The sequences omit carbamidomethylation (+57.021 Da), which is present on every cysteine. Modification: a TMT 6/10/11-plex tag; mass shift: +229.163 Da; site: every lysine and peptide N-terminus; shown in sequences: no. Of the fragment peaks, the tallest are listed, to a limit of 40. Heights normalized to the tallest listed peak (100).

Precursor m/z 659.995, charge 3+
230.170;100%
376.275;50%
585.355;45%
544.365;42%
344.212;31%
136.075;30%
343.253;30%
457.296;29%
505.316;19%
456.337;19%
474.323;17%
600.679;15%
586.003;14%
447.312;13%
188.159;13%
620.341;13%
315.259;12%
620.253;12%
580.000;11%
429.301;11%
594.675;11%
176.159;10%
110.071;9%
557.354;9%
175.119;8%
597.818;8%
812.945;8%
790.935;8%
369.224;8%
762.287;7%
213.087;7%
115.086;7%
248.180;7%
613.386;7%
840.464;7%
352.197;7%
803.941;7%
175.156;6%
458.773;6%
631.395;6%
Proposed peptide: LIT[Phospho]S[Phospho]EEERSPAK - toss-up, 55%; LITS[Phospho]EEERS[Phospho]PAK - long shot, 25%; LIT[Phospho]SEEERS[Phospho]PAK - long shot, 15%
Positional isomers that this scan does not fully resolve.
Protein's organism: Homo sapiens
Precursor neutral mass: 1976.963 Da
Interpreted peaks under the best match: 230.17 -> intact tag, 315.26 -> a1, 343.25 -> b1, 376.28 -> y1, 429.30 -> y2-H2O, 447.31 -> y2, 456.34 -> b2, 458.77 -> y6^2, 544.37 -> y3, 613.39 -> y4-H2O, 631.40 -> y4

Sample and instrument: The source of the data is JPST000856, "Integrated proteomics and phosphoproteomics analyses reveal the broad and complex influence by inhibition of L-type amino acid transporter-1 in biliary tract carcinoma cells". The sample was taken from Homo sapiens. Recorded for this sample: strain: KKU-213; material: biliary tract cancer cells; extract: IMAC phosphopeptide enrichment. Digest: trypsin. The mass spectrometer was Q Exactive.